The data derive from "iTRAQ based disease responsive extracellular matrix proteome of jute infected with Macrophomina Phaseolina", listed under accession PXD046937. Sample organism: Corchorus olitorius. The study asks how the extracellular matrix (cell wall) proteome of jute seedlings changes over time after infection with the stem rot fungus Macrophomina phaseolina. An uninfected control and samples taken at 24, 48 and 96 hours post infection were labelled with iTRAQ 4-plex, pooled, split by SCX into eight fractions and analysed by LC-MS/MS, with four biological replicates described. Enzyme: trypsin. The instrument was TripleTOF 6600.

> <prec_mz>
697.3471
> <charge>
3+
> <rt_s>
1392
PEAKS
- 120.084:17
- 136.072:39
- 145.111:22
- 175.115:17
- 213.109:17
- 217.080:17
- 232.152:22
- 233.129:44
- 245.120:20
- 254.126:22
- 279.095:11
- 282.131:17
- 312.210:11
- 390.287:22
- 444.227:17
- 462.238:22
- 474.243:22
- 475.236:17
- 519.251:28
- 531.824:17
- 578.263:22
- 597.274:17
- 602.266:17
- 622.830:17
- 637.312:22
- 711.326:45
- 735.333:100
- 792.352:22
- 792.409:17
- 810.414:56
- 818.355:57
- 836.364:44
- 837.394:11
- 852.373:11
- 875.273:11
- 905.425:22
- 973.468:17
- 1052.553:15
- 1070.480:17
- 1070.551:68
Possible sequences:
1. [iTRAQ4plex]-STEGTDTLAPYVNTFSSR [90%]
PTMs: an iTRAQ 4-plex tag on the N-terminus; Share of listed intensity explained: 39%; Backbone bonds with an ion: 6 of 17; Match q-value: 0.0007; Protein's organism: Corchorus olitorius; Observed mass: 2089.019 Da; Order not shown by the fragments: S1-E3, T5-D6, L8-P10, V12-R18
What each peak is:
| m/z | ion |
|---|---|
| 145.11 | cleaved tag |
| 245.12 | y2-NH3 |
| 444.23 | b3-H2O |
| 462.24 | b3 |
| 519.25 | b4 |
| 735.33 | b6 |
| 792.41 | y7-H2O |
| 810.41 | y7 |
| 818.36 | b7-H2O |
| 836.36 | b7 |
| 973.47 | y8 |